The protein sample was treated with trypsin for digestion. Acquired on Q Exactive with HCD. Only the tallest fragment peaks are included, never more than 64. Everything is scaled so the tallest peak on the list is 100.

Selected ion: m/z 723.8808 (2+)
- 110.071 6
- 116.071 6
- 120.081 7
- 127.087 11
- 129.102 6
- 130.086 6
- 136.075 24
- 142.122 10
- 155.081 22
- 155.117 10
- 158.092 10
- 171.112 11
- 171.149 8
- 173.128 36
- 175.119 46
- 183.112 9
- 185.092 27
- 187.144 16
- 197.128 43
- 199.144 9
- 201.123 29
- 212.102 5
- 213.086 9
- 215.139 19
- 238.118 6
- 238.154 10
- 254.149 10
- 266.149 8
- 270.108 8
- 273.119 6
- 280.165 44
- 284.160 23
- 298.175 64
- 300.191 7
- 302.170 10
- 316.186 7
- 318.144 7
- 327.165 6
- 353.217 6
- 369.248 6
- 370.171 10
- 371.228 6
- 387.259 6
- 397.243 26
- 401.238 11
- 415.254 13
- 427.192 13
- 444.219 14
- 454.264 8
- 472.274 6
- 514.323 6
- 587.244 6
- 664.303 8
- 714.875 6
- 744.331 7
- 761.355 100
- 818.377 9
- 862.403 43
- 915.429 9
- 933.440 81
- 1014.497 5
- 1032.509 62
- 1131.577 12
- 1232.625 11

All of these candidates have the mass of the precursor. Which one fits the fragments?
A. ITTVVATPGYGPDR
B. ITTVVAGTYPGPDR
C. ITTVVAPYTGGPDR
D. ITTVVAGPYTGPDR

Option: A; peptide: ITTVVATPGYGPDR. Count the b and y ions that match: 13 for A, 11 for B, 11 for C and 11 for D.

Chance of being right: 0.99
Peak identities:
mz,ion
175.119,y1 +R
444.219,y4 +GPD
664.303,y6 +GY
761.355,y7 +P
862.403,y8 +T
933.440,y9 +A
1032.509,y10 +V
1131.577,y11 +V
1232.625,y12 +T
215.139,b2 +IT
316.186,b3 +T
415.254,b4 +V
514.323,b5 +V
158.092,y1-NH3
273.119,y2-NH3
370.171,y3-NH3
427.192,y4-NH3
744.331,y7-NH3
915.429,y9-H2O
1014.497,y10-H2O
197.128,b2-H2O
298.175,b3-H2O
397.243,b4-H2O
187.144,a2
387.259,a4
714.875,precursor-H2O^2+
127.087,internal PG-CO
155.081,internal PG
171.112,internal VA
171.149,internal VV-CO
173.128,internal TV-CO
183.112,internal TV-H2O
185.092,internal PD-CO
199.144,internal VV
201.123,internal TV
213.086,internal PD
270.108,internal GPD
284.160,internal TTV-H2O
300.191,internal TVV
302.170,internal TTV
318.144,internal PGY
327.165,internal ATPG
371.228,internal TVVA
401.238,internal TTVV
587.244,internal PGYGPD
136.075,immonium Y